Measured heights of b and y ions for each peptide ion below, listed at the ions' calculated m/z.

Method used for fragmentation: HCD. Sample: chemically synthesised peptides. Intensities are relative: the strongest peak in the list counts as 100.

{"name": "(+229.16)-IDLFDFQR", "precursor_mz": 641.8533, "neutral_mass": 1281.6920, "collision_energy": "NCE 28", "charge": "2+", "ms2": {"175.119": [18, "y1"], "303.178": [3, "y2"], "343.254": [13, "b1"], "450.246": [100, "y3"], "458.281": [34, "b2"], "565.273": [3, "y4"], "571.365": [8, "b3"], "712.341": [4, "y5"], "718.434": [10, "b4"], "825.425": [28, "y6"], "833.461": [94, "b5"], "940.452": [13, "y7"], "980.529": [10, "b6"], "1108.588": [10, "b7"]}}

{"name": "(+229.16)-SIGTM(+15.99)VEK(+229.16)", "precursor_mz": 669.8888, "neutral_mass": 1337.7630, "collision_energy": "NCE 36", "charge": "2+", "ms2": {"317.202": [100, "b1"], "376.276": [72, "y1"], "430.286": [63, "b2"], "487.308": [28, "b3"], "505.318": [47, "y2"], "588.355": [35, "b4"], "604.387": [41, "y3"], "735.391": [6, "b5"], "834.459": [4, "b6"], "909.491": [22, "y6"], "963.502": [15, "b7"], "1022.575": [14, "y7"]}}

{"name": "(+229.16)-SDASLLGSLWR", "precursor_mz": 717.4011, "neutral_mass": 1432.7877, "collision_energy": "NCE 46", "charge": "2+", "ms2": {"175.119": [80, "y1"], "317.202": [17, "b1"], "361.198": [15, "y2"], "432.229": [68, "b2"], "474.282": [6, "y3"], "503.266": [32, "b3"], "561.314": [5, "y4"], "590.298": [100, "b4"], "618.336": [10, "y5"], "703.382": [82, "b5"], "731.420": [8, "y6"], "816.466": [19, "b6"], "844.504": [5, "y7"], "873.488": [26, "b7"], "931.536": [7, "y8"], "960.520": [12, "b8"], "1002.573": [30, "y9"], "1117.600": [4, "y10"]}}

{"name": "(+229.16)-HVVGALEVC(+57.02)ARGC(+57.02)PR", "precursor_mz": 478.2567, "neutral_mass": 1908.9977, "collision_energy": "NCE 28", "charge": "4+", "ms2": {"184.118": [3, "b1++"], "233.652": [12, "b2++"], "283.187": [10, "b3++"], "311.697": [16, "b4++"], "347.216": [10, "b5++"], "367.229": [41, "b1"], "403.758": [2, "b6++"], "406.534": [3, "y10+++"], "438.700": [4, "y7++"], "466.298": [43, "b2"], "468.279": [3, "b7++"], "482.243": [1, "y13+++"], "488.234": [18, "y8++"], "552.755": [32, "y9++"], "565.366": [4, "b3"], "609.298": [21, "y10++"], "622.387": [3, "b4"], "644.816": [10, "y11++"], "645.325": [7, "y5"], "673.327": [100, "y12++"], "693.424": [5, "b5"], "722.861": [10, "y13++"]}}

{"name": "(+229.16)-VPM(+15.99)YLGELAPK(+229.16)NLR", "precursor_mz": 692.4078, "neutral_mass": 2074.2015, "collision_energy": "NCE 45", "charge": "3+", "ms2": {"175.119": [36, "y1"], "288.203": [7, "y2"], "329.239": [100, "b1"], "402.246": [6, "y3"], "426.291": [4, "b2"], "428.782": [15, "y5++"], "464.301": [8, "y6++"], "520.843": [12, "y7++"], "573.327": [12, "b3"], "585.364": [2, "y8++"], "613.875": [5, "y9++"], "670.417": [5, "y10++"], "736.390": [5, "b4"], "751.948": [5, "y11++"], "759.504": [1, "y4"], "856.557": [21, "y5"], "927.594": [12, "y6"], "1040.678": [8, "y7"], "1169.720": [3, "y8"], "1226.742": [14, "y9"], "1339.826": [5, "y10"], "1502.889": [1, "y11"]}}

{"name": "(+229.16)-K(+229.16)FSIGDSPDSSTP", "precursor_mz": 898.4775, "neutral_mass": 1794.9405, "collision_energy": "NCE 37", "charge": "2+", "ms2": {"116.071": [16, "y1"], "217.118": [10, "y2"], "553.834": [100, "b6++"], "587.428": [12, "b1"], "597.350": [27, "b7++"], "645.877": [3, "b8++"], "703.390": [53, "b9++"], "734.497": [5, "b2"], "746.906": [15, "b10++"], "790.422": [6, "b11++"], "821.529": [7, "b3"], "840.946": [2, "b12++"], "934.613": [5, "b4"], "991.634": [2, "b5"], "1106.661": [17, "b6"], "1193.693": [7, "b7"], "1405.773": [3, "b9"]}}